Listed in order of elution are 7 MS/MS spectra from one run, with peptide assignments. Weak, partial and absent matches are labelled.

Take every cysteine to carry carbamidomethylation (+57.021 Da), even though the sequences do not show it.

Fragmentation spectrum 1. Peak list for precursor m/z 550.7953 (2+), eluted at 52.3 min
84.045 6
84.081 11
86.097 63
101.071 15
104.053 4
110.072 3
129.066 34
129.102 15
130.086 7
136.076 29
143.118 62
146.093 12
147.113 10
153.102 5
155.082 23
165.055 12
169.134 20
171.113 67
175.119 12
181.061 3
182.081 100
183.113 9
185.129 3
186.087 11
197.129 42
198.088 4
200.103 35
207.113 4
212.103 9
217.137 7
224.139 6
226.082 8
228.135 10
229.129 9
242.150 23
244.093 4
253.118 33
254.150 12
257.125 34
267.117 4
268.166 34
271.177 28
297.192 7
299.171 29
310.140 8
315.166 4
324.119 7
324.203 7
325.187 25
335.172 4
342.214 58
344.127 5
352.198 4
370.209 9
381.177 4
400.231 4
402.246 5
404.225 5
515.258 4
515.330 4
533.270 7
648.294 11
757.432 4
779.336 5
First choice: QDVNQIINR with an M+1 precursor (0.50)
Fragment assignments: 175.119 [y1]; 402.246 [y3]; 515.330 [y4]; 757.432 [y6]; 244.093 [b2]; 226.082 [b2-H2O]; 101.071 [a1]; 315.166 [a3]; 84.045 [imm(Q-NH3)]; 86.097 [imm(L/I)]

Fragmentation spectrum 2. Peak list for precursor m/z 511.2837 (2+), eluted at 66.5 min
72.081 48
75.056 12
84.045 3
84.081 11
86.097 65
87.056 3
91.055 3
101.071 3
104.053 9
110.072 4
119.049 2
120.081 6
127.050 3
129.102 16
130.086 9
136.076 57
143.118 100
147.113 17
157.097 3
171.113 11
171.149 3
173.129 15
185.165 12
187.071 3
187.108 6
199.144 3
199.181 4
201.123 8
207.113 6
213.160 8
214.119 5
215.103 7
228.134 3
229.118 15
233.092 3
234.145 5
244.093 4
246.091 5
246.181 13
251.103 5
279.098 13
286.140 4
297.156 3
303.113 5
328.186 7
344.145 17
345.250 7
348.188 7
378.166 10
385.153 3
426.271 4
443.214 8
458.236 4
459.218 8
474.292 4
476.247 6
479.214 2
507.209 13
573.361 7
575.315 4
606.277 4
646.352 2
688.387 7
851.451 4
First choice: GIYDVEVVK (0.95)
Molecular formula: C47H76N10O15
Share of listed intensity explained: 73%
Peptide ends: one end was not made by the enzyme
Fragment assignments: 147.113 [y1]; 246.181 [y2]; 345.250 [y3]; 474.292 [y4]; 573.361 [y5]; 688.387 [y6]; 851.451 [y7]; 171.113 [b2]; 129.102 [y1-H2O]; 130.086 [y1-NH3]; 143.118 [a2]; 171.149 [internal VV-CO]; 187.108 [internal DV-CO]; 199.144 [internal VV]; 201.123 [internal VE-CO]; 215.103 [internal DV]; 229.118 [internal VE]; 251.103 [internal YD-CO]; 279.098 [internal YD]; 328.186 [internal VEV]; 344.145 [internal DVE]; 378.166 [internal YDV]; 443.214 [internal DVEV]; 507.209 [internal YDVE]; 72.081 [imm(V)]; 84.045 [imm(E-H2O)]; 84.081 [imm(K-NH3)]; 86.097 [imm(L/I)]; 136.076 [imm(Y)]

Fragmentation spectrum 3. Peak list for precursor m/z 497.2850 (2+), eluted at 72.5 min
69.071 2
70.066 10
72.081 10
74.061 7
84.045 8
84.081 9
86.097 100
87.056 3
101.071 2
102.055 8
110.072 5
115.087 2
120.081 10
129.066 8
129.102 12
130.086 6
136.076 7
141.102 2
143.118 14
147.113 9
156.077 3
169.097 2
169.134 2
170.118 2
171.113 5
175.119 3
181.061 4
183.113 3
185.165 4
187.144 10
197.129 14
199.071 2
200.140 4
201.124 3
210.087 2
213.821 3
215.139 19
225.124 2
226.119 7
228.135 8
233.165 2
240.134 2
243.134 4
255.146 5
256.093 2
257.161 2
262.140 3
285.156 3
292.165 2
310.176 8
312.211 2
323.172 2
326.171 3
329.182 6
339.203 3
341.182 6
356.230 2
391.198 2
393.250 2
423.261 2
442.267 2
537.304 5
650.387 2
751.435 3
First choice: KEAIEIYK (0.70)
Fragment assignments: 147.113 [y1]; 310.176 [y2]; 423.261 [y3]; 329.182 [b3]; 442.267 [b4]; 129.102 [y1-H2O]; 130.086 [y1-NH3]; 292.165 [y2-H2O]; 240.134 [b2-H2O]; 84.045 [imm(E-H2O)]; 84.081 [imm(K-NH3)]; 86.097 [imm(L/I)]; 102.055 [imm(E)]; 136.076 [imm(Y)]

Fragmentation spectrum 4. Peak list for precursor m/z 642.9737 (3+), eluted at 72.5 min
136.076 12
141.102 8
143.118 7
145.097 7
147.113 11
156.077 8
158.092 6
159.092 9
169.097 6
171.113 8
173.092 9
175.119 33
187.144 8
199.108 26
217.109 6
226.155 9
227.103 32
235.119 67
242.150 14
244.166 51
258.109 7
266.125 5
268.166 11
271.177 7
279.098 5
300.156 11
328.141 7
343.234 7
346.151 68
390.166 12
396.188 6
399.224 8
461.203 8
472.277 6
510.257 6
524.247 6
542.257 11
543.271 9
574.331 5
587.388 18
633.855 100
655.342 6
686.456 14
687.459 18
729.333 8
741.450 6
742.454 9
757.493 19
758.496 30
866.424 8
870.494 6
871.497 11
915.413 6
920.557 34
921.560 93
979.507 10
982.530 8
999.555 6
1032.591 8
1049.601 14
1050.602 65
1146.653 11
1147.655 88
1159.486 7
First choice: PASGTQIIDEWGEHQMK (0.90)
Molecular formula: C83H127N23O28S
Share of listed intensity explained: 9%
Organism: Staphylococcus aureus
Fragment assignments: 147.113 [y1]; 543.271 [y4]; 729.333 [y6]; 915.413 [y7]; 1159.486 [y9]; 169.097 [b2]; 542.257 [b6]; 655.342 [b7]; 396.188 [b5-H2O]; 524.247 [b6-H2O]; 866.424 [b9-NH3]; 141.102 [a2]; 159.092 [imm(W)]

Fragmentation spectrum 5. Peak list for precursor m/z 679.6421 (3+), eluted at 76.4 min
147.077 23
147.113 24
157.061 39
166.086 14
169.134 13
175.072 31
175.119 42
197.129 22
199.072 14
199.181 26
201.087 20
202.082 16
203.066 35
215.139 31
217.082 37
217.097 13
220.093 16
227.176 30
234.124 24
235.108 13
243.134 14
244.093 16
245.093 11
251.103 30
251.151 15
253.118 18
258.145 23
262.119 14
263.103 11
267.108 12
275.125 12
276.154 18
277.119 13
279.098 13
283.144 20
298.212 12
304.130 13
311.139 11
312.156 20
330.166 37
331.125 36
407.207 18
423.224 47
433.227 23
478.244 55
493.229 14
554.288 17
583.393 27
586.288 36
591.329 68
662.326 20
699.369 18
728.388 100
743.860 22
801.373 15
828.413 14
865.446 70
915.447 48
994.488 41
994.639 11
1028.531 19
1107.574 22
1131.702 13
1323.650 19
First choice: SSNFDYSELEHHLAMTR (0.98)
Molecular formula: C87H129N25O30S
Share of listed intensity explained: 44%
Peptide ends: one end was not made by the enzyme
Fragment assignments: 175.119 [y1]; 407.207 [y3]; 478.244 [y4]; 591.329 [y5]; 728.388 [y6]; 865.446 [y7]; 433.227 [y7 2+]; 994.488 [y8]; 1107.574 [y9]; 554.288 [y9 2+]; 1323.650 [y11]; 662.326 [y11 2+]; 743.860 [y12 2+]; 801.373 [y13 2+]; 175.072 [b2]; 157.061 [b2-H2O]; 147.077 [a2]; 312.156 [internal SEL-H2O]; 330.166 [internal SEL]; 493.229 [internal YSEL]

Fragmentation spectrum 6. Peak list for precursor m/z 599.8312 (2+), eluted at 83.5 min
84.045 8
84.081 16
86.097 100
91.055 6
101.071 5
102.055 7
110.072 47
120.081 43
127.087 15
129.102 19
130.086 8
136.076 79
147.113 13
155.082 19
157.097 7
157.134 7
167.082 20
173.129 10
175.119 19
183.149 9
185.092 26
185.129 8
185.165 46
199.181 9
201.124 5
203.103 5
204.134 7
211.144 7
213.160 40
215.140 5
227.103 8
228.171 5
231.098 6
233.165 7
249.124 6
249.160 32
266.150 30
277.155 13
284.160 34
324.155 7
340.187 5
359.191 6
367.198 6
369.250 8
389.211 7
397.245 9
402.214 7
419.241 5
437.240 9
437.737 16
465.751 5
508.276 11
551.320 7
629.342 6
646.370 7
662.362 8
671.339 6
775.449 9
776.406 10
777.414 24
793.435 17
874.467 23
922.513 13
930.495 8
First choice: GPIHFNLPFR with an M+1 precursor (0.90)
Molecular formula: C58H84N16O12
Share of listed intensity explained: 33%
Organism: Staphylococcus aureus
Fragment assignments: 175.119 [y1]; 419.241 [y3]; 646.370 [y5]; 793.435 [y6]; 930.495 [y7]; 465.751 [y7 2+]; 155.082 [b2]; 402.214 [y3-NH3]; 629.342 [y5-NH3]; 776.406 [y6-NH3]; 127.087 [a2]; 86.097 [imm(L/I)]; 110.072 [imm(H)]; 120.081 [imm(F)]; 777.414 [y6-NH3 M+1]

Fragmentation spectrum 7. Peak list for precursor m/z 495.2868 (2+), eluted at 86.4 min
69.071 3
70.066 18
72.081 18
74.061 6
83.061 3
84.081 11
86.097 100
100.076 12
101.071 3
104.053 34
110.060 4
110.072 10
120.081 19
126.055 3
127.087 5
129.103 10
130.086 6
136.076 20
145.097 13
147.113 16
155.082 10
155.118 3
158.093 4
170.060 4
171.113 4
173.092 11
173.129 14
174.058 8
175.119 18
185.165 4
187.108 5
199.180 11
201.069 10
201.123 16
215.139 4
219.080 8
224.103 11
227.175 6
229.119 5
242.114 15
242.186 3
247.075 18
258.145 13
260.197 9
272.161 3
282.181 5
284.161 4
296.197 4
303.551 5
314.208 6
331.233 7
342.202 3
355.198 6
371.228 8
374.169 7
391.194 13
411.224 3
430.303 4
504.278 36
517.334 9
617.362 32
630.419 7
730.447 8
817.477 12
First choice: ATSLIISER (0.99)
Molecular formula: C42H76N12O15
Share of listed intensity explained: 49%
Organism: Staphylococcus aureus
Peptide ends: one end was not made by the enzyme
Fragment assignments: 175.119 [y1]; 391.194 [y3]; 504.278 [y4]; 617.362 [y5]; 730.447 [y6]; 817.477 [y7]; 173.092 [b2]; 158.093 [y1-NH3]; 374.169 [y3-NH3]; 155.082 [b2-H2O]; 242.114 [b3-H2O]; 355.198 [b4-H2O]; 145.097 [a2]; 173.129 [internal SL-CO]; 199.180 [internal LI-CO]; 201.123 [internal SL]; 227.175 [internal LI]; 296.197 [internal SLI-H2O]; 314.208 [internal SLI]; 74.061 [imm(T)]; 86.097 [imm(L/I)]

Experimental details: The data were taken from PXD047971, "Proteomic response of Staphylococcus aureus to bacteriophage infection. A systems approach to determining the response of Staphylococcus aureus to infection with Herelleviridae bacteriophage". Species sampled: Staphylococcus aureus. The sample: strain: SA191REV (sequence type 239); material: cells; medium: LB. Proteins were subjected to digestion with trypsin. Note that the instrument was Q Exactive HF.